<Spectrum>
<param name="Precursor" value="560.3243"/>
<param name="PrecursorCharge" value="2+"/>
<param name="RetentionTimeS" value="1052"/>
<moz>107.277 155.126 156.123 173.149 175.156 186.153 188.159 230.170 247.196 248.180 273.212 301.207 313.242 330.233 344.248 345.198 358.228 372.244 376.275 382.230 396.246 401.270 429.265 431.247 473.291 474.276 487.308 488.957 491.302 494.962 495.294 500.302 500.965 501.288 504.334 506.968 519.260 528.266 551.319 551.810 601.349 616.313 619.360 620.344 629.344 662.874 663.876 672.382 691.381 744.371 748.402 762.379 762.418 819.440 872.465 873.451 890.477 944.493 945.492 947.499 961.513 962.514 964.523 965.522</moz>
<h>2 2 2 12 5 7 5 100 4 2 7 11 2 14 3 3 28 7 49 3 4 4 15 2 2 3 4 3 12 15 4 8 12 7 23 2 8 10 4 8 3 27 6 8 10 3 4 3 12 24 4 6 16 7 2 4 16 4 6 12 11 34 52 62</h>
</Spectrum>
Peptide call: [+229.1629]-AGAATSRTR - 0.80
Precursor neutral mass: 1118.634 Da
Identified fragments: 230.17 [whole tag]; 358.23 [b2]; 762.42 [y7]; 429.27 [b3]; 330.23 [a2]; 691.38 [y6]; 301.21 [b1]; 500.30 [b4]; 551.81 [prec-NH3^2+]; 620.34 [y5]; 273.21 [a1]; 819.44 [y8]; 501.29 [y4-H2O]; 401.27 [a3]; 551.32 [prec-H2O^2+]; 601.35 [b5]

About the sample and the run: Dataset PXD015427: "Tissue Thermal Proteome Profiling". The sample is from Rattus norvegicus. Proteins were subjected to digestion with trypsin. Setup: Q Exactive, HCD.